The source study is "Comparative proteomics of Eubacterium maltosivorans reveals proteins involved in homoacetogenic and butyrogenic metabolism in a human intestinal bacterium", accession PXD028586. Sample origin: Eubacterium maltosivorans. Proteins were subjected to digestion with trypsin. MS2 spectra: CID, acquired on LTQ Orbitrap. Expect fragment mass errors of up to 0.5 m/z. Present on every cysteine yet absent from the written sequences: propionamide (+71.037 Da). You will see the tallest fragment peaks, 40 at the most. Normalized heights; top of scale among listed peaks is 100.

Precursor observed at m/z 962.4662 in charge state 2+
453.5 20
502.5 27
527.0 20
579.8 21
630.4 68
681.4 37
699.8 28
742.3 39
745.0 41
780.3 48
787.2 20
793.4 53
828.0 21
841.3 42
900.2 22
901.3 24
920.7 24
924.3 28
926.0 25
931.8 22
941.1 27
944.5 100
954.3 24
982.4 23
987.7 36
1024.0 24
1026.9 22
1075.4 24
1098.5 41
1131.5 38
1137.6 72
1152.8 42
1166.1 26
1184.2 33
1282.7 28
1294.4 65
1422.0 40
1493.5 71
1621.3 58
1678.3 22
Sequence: SESEVAAINMVYGAAGAGAR
P(correct): 90%
Modifications: none; Formula: C80H130N24O29S; Theoretical neutral mass: 1922.9156 Da; Mass error: +1.2 ppm; Intensity explained: 32%; Bond coverage: 6 of 19; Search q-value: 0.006; Source protein: 3-methyl-2-oxobutanoate dehydrogenase subunit VorB (CPZ25_019420, A0A4P9CEP2); Protein positions: 53-72; Organism: Eubacterium maltosivorans; Residues whose order the peaks leave open: S1-I8, M10-V11, G13-A14, G16-R20
Annotation: 502.5 (y6), 630.4 (y8), 787.2 (b8), 793.4 (y9), 901.3 (b9), 954.3 (parent-NH3++), 1131.5 (b11), 1137.6 (y12), 1294.4 (b12), 1493.5 (b15)